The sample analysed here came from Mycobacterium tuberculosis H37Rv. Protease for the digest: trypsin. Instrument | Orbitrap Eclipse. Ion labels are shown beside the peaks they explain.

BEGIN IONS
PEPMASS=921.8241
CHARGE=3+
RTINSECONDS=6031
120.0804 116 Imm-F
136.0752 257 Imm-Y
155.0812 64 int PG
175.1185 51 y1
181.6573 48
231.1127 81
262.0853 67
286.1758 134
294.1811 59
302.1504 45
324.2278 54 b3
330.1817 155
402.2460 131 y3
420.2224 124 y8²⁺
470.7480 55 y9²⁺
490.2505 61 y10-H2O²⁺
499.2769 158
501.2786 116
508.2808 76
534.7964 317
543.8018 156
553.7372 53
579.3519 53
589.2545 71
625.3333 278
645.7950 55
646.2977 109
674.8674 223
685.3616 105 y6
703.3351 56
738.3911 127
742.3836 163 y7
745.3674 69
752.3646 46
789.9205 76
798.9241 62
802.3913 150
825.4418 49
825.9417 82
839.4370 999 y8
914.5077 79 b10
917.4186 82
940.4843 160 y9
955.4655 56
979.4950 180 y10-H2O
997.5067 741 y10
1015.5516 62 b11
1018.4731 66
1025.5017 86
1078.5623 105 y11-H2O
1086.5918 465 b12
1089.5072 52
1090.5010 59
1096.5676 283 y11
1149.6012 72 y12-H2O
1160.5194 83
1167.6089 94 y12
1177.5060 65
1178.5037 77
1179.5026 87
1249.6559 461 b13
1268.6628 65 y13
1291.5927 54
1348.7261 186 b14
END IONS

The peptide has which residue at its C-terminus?
R (arginine).

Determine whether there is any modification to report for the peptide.
Nope.

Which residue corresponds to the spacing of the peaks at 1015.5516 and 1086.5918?
The separation is 71.0402, consistent with alanine (A) at residue mass 71.0371.

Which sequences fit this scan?
IPLPGPGPGQTAYVFTAVGTPGPADVQR
Confidence: 98%
Probable second peptide in the scan: NM[Oxidation]ITGAAQMDGAILVVAATDGPM[Oxidation]PQTR/3 at m/z 921.11, with 262.0853 = b2, 501.2786 = y4, 745.3674 = y6, 802.3913 = y7, 917.4186 = y8